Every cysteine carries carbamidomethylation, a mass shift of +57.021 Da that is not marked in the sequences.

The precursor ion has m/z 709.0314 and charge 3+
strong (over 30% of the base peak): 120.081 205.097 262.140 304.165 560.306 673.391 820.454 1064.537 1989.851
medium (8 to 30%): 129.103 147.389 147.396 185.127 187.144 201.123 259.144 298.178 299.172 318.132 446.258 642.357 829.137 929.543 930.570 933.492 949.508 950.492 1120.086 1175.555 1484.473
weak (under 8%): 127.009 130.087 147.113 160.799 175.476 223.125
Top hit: FGVLTTLNSQDEFLNAIDK, probability 0.99
PTMs: none; Chemical formula: C95H149N23O32; Calculated monoisotopic mass: 2124.0739 Da; Precursor error: -0.7 ppm; Share of listed intensity explained: 73%; Precursor neutral mass: 2124.072 Da
Identified fragments: 1064.537 -> y9, 820.454 -> y7, 120.081 -> immonium F, 304.165 -> b3, 673.391 -> y6, 205.097 -> b2, 560.306 -> y5, 262.140 -> y2, 446.258 -> y4, 949.508 -> y8, 1175.555 -> y10-NH3, 933.492 -> b9, 129.103 -> y1-H2O, 299.172 -> int(LNA), 185.127 -> int(AI), 147.113 -> y1, 130.087 -> y1-NH3

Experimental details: The study covers Spodoptera frugiperda and Trichoplusia ni. Conditions of this sample: strain: High Five; material: cells; extract: tryptic peptides, high pH reversed-phase prefractionated; method: MaxQuant Andromeda peak list, HCD FTMS. The proteins had been digested by trypsin. The peak lists were processed by MaxQuant, which moves fragments of known charge to their 1+ m/z.